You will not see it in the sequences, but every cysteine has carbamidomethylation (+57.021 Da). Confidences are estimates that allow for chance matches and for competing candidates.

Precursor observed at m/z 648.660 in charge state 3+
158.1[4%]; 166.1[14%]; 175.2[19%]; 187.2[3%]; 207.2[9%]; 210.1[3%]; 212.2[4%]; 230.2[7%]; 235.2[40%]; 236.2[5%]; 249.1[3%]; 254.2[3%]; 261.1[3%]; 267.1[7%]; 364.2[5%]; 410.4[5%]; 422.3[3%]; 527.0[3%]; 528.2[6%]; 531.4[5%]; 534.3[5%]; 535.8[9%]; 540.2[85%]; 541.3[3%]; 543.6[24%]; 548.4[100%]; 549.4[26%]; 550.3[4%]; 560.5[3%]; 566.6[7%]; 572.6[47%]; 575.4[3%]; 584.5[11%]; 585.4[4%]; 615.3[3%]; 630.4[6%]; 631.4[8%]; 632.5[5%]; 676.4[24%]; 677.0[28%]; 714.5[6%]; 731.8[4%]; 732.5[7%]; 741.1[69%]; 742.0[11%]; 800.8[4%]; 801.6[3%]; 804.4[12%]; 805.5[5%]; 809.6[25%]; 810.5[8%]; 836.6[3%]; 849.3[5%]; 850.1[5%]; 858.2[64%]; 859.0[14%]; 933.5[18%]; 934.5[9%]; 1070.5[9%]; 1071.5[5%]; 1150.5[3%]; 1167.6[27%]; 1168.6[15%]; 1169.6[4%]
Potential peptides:
  TKPHEGTGTSERDPYIR: highly likely, 90%
Modifications: none
Formula: C82H130N26O29
Bond coverage: 6 of 16
Precursor neutral mass: 1942.958 Da
Order not fixed by the main ion series: T1-K2, G6-D13, P14-I16
Explained peaks: 158.1 y(1)-NH3; 175.2 y(1); 212.2 b(2)-H2O; 230.2 b(2); 540.2 y(14)(3+); 548.4 y(4); 549.4 y(4)+i; 572.6 y(15)(3+); 676.4 y(12)(2+); 741.1 y(13)(2+); 809.6 y(14)(2+); 858.2 y(15)(2+)

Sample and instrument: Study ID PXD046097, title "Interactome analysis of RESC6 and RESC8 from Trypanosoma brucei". The material is from Trypanosoma brucei. Recorded for this sample: strain: procyclic form 29-13; material: mitochondrial extract; extract: streptavidin pulldown of biotinylated proteins; genotype: RESC8-TurboID, RESC14 RNAi. The protease used was trypsin. Fragment spectra were generated by HCD and measured on Orbitrap Fusion Lumos. Fragments were measured at unit resolution, so match them within 0.5 m/z.